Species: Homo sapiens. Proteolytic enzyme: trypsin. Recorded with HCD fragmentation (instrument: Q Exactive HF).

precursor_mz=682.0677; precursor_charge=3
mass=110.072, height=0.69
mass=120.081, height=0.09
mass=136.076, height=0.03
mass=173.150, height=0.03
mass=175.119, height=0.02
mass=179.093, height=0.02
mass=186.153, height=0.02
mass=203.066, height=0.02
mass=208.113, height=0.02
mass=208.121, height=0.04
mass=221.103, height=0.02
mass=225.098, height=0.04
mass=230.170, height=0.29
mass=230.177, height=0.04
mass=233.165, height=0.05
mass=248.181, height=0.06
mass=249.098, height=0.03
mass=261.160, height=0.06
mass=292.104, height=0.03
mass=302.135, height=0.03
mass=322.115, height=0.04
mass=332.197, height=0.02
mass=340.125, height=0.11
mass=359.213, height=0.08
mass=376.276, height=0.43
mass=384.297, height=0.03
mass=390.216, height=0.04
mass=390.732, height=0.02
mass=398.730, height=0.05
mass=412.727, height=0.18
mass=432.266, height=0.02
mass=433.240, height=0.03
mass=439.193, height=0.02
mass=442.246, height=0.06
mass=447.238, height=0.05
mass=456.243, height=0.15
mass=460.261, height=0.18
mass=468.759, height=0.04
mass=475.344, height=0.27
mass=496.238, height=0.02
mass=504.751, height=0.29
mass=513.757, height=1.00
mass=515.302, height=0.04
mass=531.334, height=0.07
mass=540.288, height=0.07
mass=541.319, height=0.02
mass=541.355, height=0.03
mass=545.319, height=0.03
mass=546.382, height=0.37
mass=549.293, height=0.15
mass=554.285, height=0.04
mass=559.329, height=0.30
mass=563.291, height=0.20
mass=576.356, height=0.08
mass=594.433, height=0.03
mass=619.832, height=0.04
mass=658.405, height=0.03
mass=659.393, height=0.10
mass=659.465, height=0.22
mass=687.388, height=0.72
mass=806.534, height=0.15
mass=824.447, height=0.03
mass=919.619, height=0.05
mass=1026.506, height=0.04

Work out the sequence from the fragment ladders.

The neutral mass of the precursor (m/z 682.0677, 3+) is 2043.181 Da.

y ions: C-terminus first, starting mass water plus a proton (19.018):
y1 376.276: +357.258 = K(+229.16)
y2 475.344: +99.068 = V
y3 546.382: +71.038 = A
y4 659.465: +113.083 = L/I
y5 806.534: +147.069 = F
y6 919.619: +113.085 = L/I
MH+ minus the last y ion: 1124.57 = a gap of unknown composition

From a start of one proton (1.007), the b ions read from the N-terminal end:
b1 359.213: +358.206 = E with the terminal +229.16
b2 460.261: +101.048 = T
b3 559.329: +99.068 = V
b4 687.388: +128.059 = Q
b5 824.447: +137.059 = H
b7 1026.506: +202.059 = a gap that could be A + M, or D + S

From b 1026.506, y 919.619 and the neutral mass: 99.07 = V

What the steps support is [TMT6plex]-ETVQH<202.059>VLFLAVK[TMT6plex]; they leave the rest open. I and L are not distinguished.

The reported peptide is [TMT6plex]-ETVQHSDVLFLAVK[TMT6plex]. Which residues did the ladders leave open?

SD accounts for the 202.059 gap (calc. 202.059).
Its calculated mass is 2043.177 Da, and the precursor gives 2043.181.

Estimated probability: 99%
What each peak is: imm H = 110.072 | imm F = 120.081 | int SD = 203.066 | int HS = 225.098 | tag ion = 230.170 | int LF-CO = 233.165 | int LF = 261.160 | int SDV = 302.135 | int HSD-H2O = 322.115 | int FLA = 332.197 | int HSD = 340.125 | b(1) = 359.213 | y(1) = 376.276 | b(5)²⁺ = 412.727 | a(2) = 432.266 | int HSDV = 439.193 | b(2)-H2O = 442.246 | b(6)-H2O²⁺ = 447.238 | b(6)²⁺ = 456.243 | b(2) = 460.261 | y(2) = 475.344 | b(7)-H2O²⁺ = 504.751 | b(7)²⁺ = 513.757 | a(3) = 531.334 | b(3)-H2O = 541.319 | y(3) = 546.382 | b(8)-H2O²⁺ = 554.285 | b(3) = 559.329 | b(8)²⁺ = 563.291 | b(9)²⁺ = 619.832 | a(4) = 659.393 | y(4) = 659.465 | b(4) = 687.388 | y(5) = 806.534 | b(5) = 824.447 | y(6) = 919.619 | b(7) = 1026.506